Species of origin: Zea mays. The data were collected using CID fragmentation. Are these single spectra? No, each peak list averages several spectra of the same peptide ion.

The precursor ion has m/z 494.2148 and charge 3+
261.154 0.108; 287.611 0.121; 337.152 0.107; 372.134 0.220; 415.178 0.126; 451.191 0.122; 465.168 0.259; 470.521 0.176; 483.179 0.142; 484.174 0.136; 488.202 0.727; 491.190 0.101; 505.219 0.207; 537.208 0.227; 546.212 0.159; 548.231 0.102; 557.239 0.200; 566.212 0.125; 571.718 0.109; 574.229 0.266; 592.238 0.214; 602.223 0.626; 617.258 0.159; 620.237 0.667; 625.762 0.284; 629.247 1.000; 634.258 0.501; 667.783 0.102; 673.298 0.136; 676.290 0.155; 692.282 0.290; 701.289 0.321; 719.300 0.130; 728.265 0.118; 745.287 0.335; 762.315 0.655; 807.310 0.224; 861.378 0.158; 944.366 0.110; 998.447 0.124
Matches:
  ETHDHVQEDENK | firm
Molecular formula: C59H89N19O26
Monoisotopic mass: 1479.6226 Da
Order not fixed by the main ion series: N11-K12
Annotated peaks: 488.202 [p-18^3+]; 620.237 [b5]; 762.315 [y6]; 602.223 [b5-18]; 634.258 [y5]; 745.287 [y6-17]; 701.289 [b6-18]; 625.762 [y10^2+]; 465.168 [b4-18]; 537.208 [b9-18^2+]; 592.238 [a5]; 505.219 [y4]; 557.239 [y9^2+]; 546.212 [b9^2+]; 861.378 [y7]; 676.290 [y11^2+]; 483.179 [b4]; 719.300 [b6]; 415.178 [b7-18^2+]; 998.447 [y8]; 451.191 [y11^3+]; 261.154 [y2]; 548.231 [y9-18^2+]; 491.190 [internal-THDH]